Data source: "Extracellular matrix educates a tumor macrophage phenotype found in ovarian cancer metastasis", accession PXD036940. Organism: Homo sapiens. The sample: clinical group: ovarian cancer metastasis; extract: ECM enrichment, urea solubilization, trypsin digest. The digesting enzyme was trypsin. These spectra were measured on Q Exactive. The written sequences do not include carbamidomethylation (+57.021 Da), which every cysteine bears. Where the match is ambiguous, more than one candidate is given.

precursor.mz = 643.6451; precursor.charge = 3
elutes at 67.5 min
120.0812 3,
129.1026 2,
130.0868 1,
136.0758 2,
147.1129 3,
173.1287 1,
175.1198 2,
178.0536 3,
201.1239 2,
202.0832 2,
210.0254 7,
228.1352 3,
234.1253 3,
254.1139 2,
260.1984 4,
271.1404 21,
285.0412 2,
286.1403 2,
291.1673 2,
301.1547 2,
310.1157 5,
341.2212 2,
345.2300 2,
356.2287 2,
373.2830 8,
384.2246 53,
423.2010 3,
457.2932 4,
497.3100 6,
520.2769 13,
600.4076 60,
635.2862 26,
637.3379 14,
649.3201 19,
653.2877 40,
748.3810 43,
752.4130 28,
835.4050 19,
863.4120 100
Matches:
1. (+43.01)-HELTEISNVDVETQSGK | 0.85
Modified residues: carbamylation on the N-terminus; Elemental formula: C79H129N23O33; Backbone bonds with an ion: 9 of 16; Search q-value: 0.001; Measured neutral mass: 1927.913 Da
Annotated peaks:
ion	m/z
y(1)-H2O+	129.1026
y(1)-NH3+	130.0868
y(1)+	147.1129
int IS-CO	173.1287
int IS	201.1239
int SN	202.0832
y(3)+	291.1673
b(2)+	310.1157
b(3)+	423.2010
y(5)+	520.2769
b(5)-H2O+	635.2862
y(6)+	649.3201
b(5)+	653.2877
y(7)+	748.3810
b(7)-H2O+	835.4050
y(8)+	863.4120